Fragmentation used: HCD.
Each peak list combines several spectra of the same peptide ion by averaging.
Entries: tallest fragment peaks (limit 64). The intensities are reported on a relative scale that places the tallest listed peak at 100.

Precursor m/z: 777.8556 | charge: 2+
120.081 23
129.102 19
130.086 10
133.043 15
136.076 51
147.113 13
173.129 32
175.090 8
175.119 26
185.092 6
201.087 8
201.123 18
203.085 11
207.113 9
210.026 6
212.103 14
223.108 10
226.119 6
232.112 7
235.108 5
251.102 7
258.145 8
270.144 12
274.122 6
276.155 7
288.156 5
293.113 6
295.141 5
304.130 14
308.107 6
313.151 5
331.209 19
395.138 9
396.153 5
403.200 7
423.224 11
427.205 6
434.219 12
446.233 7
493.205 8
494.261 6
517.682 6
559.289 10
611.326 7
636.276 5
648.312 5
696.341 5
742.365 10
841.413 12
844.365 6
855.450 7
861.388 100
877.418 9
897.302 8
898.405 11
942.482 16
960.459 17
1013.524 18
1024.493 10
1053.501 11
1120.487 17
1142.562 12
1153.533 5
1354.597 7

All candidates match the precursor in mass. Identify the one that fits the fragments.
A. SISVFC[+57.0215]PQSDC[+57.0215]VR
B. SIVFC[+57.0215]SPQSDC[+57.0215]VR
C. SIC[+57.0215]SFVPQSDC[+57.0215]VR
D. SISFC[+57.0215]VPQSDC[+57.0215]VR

Best fit: D
The b and y ions that match come to 7 for A, 6 for B, 7 for C and 9 for D.

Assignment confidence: near certain
Fragment ions: {"y_1": 175.119, "y_3": 434.219, "y_5": 636.276, "y_7": 861.388, "y_8": 960.459, "y_9": 1120.487, "y_11": 1354.597, "b_2": 201.123, "b_3": 288.156, "y_7-NH3": 844.365, "b_3-H2O": 270.144, "a_2": 173.129, "int PQS-H2O": 295.141, "int PQS": 313.151, "int SFC[+57.0215]": 395.138, "imm(F)": 120.081, "imm(C(cam))": 133.043}